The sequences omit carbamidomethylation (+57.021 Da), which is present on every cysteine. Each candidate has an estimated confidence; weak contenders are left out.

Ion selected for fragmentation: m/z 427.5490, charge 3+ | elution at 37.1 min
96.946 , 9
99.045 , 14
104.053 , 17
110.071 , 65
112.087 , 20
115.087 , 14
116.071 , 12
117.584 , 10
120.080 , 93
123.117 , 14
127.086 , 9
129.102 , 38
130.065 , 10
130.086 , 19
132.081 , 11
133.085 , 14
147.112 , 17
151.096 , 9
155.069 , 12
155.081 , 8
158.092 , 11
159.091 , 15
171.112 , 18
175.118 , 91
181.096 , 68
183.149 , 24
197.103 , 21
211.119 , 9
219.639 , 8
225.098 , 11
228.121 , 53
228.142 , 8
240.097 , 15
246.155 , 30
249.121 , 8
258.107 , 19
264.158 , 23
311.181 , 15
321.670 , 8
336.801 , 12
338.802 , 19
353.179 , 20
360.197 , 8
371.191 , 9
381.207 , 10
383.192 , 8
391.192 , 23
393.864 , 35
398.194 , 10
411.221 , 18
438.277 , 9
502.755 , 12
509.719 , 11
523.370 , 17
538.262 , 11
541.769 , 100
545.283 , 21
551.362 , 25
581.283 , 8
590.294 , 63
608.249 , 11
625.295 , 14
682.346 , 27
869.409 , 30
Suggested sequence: TPGRPFSFTDR
Reliability: almost certain, 99%
Modified residues: none
Precursor error: -4.5 ppm
Explained intensity: 42%
Bond coverage: 7 of 10
Neutral mass: 1279.625 Da
Fragment matches: 175.12: y1 +R | 391.19: y3 +TD | 538.26: y4 +F | 625.30: y5 +S | 869.41: y7 +PF | 541.77: y9²⁺ +GR | 590.29: y10²⁺ +P | 393.86: y10³⁺ | 158.09: y1-NH3 | 181.10: b2-H2O | 171.11: a2 | 311.18: internal PGR | 112.09: imm. R-NH3 | 120.08: imm. F

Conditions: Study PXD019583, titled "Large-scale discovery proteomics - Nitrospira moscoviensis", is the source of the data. The sample was sourced from Nitrospira moscoviensis. Proteolysis was carried out with trypsin. Acquired on Q Exactive.